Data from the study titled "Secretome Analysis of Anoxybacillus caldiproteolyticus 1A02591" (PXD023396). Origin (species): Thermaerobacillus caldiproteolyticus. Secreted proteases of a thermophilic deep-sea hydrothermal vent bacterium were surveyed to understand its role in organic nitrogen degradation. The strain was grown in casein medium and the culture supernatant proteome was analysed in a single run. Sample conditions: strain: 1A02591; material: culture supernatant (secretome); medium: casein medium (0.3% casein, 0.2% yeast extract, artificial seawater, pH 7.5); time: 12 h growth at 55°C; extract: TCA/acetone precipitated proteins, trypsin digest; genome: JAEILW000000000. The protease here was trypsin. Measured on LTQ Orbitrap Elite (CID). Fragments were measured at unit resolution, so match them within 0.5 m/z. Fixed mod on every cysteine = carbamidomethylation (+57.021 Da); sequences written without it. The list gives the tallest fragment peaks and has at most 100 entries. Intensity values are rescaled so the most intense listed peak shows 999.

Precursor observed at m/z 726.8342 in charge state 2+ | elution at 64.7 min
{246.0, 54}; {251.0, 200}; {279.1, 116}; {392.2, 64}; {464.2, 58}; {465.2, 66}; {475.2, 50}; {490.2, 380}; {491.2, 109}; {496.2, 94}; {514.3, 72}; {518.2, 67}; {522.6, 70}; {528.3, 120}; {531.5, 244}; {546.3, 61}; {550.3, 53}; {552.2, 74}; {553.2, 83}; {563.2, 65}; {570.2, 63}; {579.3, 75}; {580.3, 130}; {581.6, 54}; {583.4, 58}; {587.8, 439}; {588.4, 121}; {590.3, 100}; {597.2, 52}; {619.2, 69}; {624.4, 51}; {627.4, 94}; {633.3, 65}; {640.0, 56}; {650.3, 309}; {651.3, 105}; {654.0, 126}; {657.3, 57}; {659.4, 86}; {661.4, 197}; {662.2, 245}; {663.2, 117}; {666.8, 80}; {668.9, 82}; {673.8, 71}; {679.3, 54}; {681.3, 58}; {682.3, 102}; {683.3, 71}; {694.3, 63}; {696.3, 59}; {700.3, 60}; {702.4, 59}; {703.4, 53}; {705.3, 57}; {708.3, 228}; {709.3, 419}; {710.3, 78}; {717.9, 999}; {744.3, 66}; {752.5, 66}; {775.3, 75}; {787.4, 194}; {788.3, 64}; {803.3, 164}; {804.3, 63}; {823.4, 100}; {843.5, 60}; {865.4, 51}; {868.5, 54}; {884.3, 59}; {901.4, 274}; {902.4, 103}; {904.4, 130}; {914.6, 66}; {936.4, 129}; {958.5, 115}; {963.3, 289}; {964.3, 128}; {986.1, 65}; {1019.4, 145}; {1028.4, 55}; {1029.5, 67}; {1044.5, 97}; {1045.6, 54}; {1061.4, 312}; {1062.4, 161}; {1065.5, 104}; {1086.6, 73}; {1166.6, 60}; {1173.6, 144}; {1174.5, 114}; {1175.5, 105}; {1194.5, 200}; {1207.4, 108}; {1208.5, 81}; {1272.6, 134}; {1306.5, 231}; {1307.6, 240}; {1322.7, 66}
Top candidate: MFICNHCPFVK
Match confidence: 99%
Modified residues: only the fixed ones | Mass error: +1.8 ppm | Intensity explained: 48% | Backbone bonds with an ion: 9 of 10 | Observed mass: 1451.654 Da
Annotation:
y2	246.0
y4	490.2
y5	650.3
y6	787.4
y7	901.4
y8	1061.4
y8(2+)	531.5
y9	1174.5
y9(2+)	587.8
y10(2+)	661.4
b2	279.1
b3	392.2
b4	552.2
b6	803.3
b7	963.3
b9	1207.4
b10	1306.5
y5-NH3	633.3
y7-NH3	884.3
a2	251.0
a6	775.3
precursor-H2O(2+)	717.9
y4 iso1	491.2
y5 iso1	651.3
y6 iso1	788.3
b6 iso1	804.3
y7 iso1	902.4
b7 iso1	964.3
y8 iso1	1062.4
y9 iso1	1175.5
b9 iso1	1208.5